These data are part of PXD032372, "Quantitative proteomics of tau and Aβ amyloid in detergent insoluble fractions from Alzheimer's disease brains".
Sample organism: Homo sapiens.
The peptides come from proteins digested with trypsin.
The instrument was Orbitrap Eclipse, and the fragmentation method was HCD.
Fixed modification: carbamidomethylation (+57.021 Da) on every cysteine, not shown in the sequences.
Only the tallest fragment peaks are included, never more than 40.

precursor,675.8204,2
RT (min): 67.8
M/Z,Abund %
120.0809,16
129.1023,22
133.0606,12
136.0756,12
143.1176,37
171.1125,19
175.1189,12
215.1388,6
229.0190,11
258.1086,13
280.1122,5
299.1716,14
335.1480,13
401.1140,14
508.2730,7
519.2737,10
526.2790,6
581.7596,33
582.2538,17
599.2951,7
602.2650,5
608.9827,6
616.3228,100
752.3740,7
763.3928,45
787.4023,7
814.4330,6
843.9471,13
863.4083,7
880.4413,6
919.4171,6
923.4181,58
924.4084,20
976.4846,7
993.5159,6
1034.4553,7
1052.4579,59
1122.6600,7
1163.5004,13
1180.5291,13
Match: GLQECFPAICR (prob. 0.99)
Molecular formula: C57H91N17O17S2; Bonds covered: 8 of 10; Stretches of unproven order: G1-L2, A8-I9
Fragment assignments: 175.1189 y1 | 335.1480 y2 | 519.2737 y4 | 616.3228 y5 | 763.3928 y6 | 923.4181 y7 | 1052.4579 y8 | 1180.5291 y9 | 171.1125 b2 | 299.1716 b3 | 599.2951 y5-NH3 | 1034.4553 y8-H2O | 1163.5004 y9-NH3 | 581.7596 y9-H2O(2+) | 582.2538 y9-NH3(2+) | 143.1176 a2 | 258.1086 int. QE | 120.0809 immonium F